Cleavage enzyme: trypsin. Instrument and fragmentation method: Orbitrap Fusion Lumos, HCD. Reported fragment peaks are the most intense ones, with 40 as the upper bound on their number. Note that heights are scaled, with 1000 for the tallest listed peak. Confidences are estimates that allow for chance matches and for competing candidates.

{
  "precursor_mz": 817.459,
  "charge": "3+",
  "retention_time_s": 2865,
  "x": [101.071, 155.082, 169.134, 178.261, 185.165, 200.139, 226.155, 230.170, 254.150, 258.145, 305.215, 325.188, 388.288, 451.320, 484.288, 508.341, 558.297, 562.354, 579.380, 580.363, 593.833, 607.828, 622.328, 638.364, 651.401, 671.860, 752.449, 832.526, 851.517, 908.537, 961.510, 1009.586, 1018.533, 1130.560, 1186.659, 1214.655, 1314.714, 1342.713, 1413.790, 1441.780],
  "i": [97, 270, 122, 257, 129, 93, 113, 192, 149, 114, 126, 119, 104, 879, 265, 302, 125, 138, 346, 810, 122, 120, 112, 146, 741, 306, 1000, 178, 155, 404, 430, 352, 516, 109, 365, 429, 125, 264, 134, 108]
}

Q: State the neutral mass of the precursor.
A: Using (m/z − 1.00728) × 3, the mass is 2449.355 Da.

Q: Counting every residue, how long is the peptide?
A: 21 residues.

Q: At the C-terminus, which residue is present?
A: The residue is lysine (K).

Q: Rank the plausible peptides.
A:
#1 VLDRPGPPEGPVQVTGVTAEK(tmtpro) 0.99

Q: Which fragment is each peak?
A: 101.071 is imm Q, 155.082 is internal PG, 185.165 is a2, 254.150 is internal GPV, 258.145 is internal VTG, 305.215 is intact tag, 325.188 is internal PVQ, 451.320 is y1, 484.288 is b4, 558.297 is b11^2, 562.354 is y2-18, 580.363 is y2, 607.828 is b12^2, 638.364 is b6, 651.401 is y3, 671.860 is b13^2, 752.449 is y4, 851.517 is y5, 908.537 is y6, 961.510 is b9, 1009.586 is y7, 1018.533 is b10, 1186.659 is a12, 1214.655 is b12, 1314.714 is a13, 1342.713 is b13, 1413.790 is a14, 1441.780 is b14

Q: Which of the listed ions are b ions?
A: b4, b6, b9, b10, b11, b12, b13 and b14.